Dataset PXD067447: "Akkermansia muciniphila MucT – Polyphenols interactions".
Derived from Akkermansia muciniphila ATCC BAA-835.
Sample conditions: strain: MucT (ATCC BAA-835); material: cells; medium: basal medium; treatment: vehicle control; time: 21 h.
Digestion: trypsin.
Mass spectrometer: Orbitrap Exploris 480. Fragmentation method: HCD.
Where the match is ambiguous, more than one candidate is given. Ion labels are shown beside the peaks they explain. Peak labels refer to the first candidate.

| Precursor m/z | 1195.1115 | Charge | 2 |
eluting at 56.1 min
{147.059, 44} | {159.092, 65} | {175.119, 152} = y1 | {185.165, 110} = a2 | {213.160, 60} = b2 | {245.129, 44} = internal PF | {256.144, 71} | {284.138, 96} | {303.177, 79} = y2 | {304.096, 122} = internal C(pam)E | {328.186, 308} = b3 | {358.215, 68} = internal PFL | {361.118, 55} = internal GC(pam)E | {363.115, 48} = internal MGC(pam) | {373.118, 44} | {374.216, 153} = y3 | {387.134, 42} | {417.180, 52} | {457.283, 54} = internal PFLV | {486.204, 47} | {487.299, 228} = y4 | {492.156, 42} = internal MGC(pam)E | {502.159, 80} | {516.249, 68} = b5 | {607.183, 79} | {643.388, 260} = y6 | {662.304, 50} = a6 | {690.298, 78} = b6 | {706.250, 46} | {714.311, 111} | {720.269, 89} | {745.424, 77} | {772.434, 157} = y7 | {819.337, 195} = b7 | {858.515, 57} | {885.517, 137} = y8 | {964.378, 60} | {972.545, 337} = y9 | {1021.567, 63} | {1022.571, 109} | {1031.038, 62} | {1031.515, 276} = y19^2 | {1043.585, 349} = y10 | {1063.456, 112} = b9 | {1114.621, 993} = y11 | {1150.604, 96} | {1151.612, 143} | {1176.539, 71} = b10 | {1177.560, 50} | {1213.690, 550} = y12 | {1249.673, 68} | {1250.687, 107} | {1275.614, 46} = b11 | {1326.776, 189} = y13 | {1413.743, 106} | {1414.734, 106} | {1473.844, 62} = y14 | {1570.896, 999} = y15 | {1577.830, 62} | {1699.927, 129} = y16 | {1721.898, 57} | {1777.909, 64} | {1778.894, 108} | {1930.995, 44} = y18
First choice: LVDMGC(pam)EPFLVAASLEGVLAQR, 0.90
PTMs: propionamide on C6; Molecular formula: C105H173N27O32S2; Calculated monoisotopic mass: 2388.2181 Da; Backbone bonds with an ion: 19 of 21; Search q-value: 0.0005; Protein: Type II secretion system protein E (Amuc_1585, B2ULL8); Residues the ladder does not order: L1-V2, G17-V18